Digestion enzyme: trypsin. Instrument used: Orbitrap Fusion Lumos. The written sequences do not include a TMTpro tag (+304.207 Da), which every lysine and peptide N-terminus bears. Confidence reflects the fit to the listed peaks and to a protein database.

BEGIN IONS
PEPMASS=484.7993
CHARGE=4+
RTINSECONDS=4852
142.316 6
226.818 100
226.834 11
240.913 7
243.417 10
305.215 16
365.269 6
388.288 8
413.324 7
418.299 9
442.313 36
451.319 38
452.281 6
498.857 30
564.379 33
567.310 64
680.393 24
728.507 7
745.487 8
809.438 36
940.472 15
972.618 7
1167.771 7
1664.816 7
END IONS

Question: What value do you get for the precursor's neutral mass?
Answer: 1935.168 Da [(m/z − 1.00728) × 4].

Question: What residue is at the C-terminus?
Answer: K, lysine.

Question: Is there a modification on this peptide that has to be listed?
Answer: None.

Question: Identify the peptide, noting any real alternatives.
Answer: FDLEMLKK, almost certain, 99%

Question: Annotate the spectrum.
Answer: [(451.319, "y_1"), (442.313, "y_2++"), (498.857, "y_3++"), (564.379, "y_4++"), (452.281, "b_1"), (567.310, "b_2"), (680.393, "b_3"), (809.438, "b_4"), (940.472, "b_5"), (305.215, "tag ion")]

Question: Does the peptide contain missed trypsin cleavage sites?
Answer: The enzyme failed to cut after K7, giving a count of 1.

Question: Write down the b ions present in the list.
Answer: b1, b2, b3, b4 and b5.

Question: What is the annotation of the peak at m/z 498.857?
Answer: Identity of m/z 498.857: y_3++ - the last 3 residues (LKK), charge 2+.